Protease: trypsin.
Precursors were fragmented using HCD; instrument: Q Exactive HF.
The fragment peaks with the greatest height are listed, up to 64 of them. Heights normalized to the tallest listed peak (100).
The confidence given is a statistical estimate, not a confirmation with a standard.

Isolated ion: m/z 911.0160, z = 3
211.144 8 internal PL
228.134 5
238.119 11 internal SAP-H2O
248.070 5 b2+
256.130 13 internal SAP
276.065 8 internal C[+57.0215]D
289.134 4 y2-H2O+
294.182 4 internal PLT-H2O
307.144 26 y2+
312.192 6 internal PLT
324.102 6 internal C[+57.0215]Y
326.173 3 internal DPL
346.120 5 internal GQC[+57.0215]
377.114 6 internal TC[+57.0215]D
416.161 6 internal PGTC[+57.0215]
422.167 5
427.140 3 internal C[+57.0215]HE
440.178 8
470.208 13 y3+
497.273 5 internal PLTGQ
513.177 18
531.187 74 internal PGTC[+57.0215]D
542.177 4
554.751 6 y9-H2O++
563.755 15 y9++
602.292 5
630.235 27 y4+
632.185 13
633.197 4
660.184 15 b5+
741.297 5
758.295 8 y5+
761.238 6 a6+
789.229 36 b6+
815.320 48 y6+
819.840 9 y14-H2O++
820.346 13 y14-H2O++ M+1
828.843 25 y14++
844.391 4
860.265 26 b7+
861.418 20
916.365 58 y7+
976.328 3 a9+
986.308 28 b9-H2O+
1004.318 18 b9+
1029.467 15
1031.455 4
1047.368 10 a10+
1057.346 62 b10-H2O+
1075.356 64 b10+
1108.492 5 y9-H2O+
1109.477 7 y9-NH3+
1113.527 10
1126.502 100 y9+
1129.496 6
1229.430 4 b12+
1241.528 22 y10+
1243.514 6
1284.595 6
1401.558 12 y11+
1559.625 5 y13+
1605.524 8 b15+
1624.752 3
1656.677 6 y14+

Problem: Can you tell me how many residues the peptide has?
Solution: The peptide has 24 residues.

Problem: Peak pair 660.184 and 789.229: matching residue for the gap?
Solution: The observed gap, 129.045, agrees with the residue mass of glutamate (E), 129.043.

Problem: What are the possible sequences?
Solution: SC[+57.0215]DC[+57.0215]HEAGSAPGTC[+57.0215]DPLTGQC[+57.0215]YC[+57.0215]K, probability 0.99

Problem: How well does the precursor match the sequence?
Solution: Calc. m/z 911.0152, error +0.9 ppm.

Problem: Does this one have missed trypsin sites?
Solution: No.